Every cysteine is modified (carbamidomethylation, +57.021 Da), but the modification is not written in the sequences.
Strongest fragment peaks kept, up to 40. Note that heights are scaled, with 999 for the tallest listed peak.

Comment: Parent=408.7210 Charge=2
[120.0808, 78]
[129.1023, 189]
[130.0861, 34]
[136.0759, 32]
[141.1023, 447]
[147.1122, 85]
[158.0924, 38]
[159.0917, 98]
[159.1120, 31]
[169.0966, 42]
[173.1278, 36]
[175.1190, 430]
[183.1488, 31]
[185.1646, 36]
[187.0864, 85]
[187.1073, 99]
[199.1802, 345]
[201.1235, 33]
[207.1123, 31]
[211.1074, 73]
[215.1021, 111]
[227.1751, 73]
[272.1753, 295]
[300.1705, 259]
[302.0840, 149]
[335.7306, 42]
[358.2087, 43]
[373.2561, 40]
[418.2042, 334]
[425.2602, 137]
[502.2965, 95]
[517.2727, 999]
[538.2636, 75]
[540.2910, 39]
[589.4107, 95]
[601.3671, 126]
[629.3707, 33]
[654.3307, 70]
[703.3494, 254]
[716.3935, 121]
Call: IWVGADR
Confidence: very likely, 95%
Modified residues: none
Formula: C37H57N11O10
Monoisotopic mass: 815.4290 Da
Share of listed intensity explained: 48%
Cleavages seen: 4 of 6
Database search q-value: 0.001
Protein: Thiamine diphosphokinase (BSQ49_07625, A0A3S6QPZ1)
Residues: 26-32
Protein's organism: Liquorilactobacillus hordei
Precursor neutral mass: 815.427 Da
Residues whose order the peaks leave open: G4-D6
Ions assigned: y1-NH3 at 158.0924, imm(W) at 159.0917, y1 at 175.1190, a2 at 272.1753, b2 at 300.1705, y4 at 418.2042, y5 at 517.2727, y6 at 703.3494
Likely co-fragmented peptide: VDVEVVR [z=2] - b2 at 215.1021, y3 at 373.2561, y4 at 502.2965, y5 at 601.3671, y6 at 716.3935

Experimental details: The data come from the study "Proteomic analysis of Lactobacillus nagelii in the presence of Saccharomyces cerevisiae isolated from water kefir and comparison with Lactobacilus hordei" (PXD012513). The sample: organism: Liquorilactobacillus hordei; strain: TMW 1.1822; material: whole culture cells; treatment: none (single culture); time: 10 hour; medium: water kefir medium. The digesting enzyme was trypsin. Acquired on Q Exactive HF with HCD.